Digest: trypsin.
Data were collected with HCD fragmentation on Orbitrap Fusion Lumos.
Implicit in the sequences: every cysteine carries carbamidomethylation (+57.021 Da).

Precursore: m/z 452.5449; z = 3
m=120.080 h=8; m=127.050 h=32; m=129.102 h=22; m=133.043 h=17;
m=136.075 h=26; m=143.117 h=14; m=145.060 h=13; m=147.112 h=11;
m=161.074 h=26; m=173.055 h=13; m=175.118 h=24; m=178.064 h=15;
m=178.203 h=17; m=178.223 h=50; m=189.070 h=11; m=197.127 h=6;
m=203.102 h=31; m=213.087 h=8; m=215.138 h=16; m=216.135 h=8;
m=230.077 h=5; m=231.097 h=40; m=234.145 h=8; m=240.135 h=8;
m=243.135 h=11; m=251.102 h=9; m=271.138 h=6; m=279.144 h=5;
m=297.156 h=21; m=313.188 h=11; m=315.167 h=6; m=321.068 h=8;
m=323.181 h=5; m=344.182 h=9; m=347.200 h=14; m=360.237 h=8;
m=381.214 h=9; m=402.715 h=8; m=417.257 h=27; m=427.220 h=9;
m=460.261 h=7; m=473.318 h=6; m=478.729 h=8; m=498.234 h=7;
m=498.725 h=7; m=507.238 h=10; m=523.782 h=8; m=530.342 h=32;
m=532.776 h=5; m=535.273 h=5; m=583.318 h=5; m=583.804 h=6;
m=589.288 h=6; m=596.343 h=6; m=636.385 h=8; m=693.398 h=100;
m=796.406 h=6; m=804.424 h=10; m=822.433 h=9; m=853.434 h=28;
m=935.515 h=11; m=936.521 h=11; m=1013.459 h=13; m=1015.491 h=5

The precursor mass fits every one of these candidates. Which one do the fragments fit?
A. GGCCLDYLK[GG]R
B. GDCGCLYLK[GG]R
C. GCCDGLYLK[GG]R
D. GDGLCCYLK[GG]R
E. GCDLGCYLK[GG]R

GDGLCCYLK[GG]R, labeled D. b and y ions matched in the spectrum: 5 for A, 6 for B, 5 for C, 11 for D and 7 for E.

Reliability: near certain
Labelled peaks:
y4 693.40
y3 530.34
y5 853.43
y2 417.26
imm. Y 136.08
y1 175.12
imm. C(cam) 133.04
y4++ 347.20
y6 1013.46
a2 145.06
b2 173.06
y6++ 507.24
y5++ 427.22
y6-NH3++ 498.73
b3 230.08
Likely co-fragmented peptide: GMTELEPSKFSK (3+, m/z 451.90): y1 147.11, b2 189.07, y2 234.15, y3 381.21, y5 596.34, y7 822.43, y8 935.52